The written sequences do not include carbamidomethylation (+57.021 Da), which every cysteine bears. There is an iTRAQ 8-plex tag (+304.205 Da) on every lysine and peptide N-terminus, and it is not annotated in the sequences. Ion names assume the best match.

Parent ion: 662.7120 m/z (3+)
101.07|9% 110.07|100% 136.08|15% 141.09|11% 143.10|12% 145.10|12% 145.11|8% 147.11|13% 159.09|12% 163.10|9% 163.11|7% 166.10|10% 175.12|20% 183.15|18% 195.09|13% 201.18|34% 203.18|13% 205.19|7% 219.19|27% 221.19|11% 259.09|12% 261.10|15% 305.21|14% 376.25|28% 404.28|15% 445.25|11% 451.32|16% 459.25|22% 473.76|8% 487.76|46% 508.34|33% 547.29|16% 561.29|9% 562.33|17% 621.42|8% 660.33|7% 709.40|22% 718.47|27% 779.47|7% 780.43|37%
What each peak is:
| m/z | ion |
|---|---|
| 451.32 | y1 |
| 508.34 | y2 |
| 621.42 | y3 |
| 718.47 | y4 |
| 376.25 | b1 |
| 562.33 | b2 |
| 709.40 | b3 |
| 780.43 | b4 |
| 459.25 | b5++ |
| 487.76 | b6++ |
| 561.29 | b7++ |
| 195.09 | internal-HG |
| 110.07 | immonium H |
| 159.09 | immonium W |
| 305.21 | tag ion |
Suggested sequence: AWFAHGFFPIGK
Probability: 0.99
Modifications: only the fixed ones
Error: +0.2 ppm
Intensity explained: 55%
From protein: GYF domain-containing protein (PCOR1329_LOCUS17429, A0ABN9R746)
Neutral mass: 1985.114 Da
Order not shown by the fragments: none

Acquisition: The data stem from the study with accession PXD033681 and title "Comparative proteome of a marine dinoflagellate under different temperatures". Derived from Prorocentrum donghaiense. The study asks how temperature changes the proteome of the marine dinoflagellate Prorocentrum donghaiense. Cultures were acclimated semi-continuously at 19, 22, 25 and 28 °C, and two biological replicates per temperature were combined in one iTRAQ 8-plex set that was fractionated before LC-MS/MS. Sample conditions: material: cells; medium: K medium in filtered seawater (30 psu); itraq mix: 19, 22, 25 and 28 °C, two biological replicates each. The digestion used trypsin. The mass spectrometer used was Q Exactive, with HCD as the fragmentation method.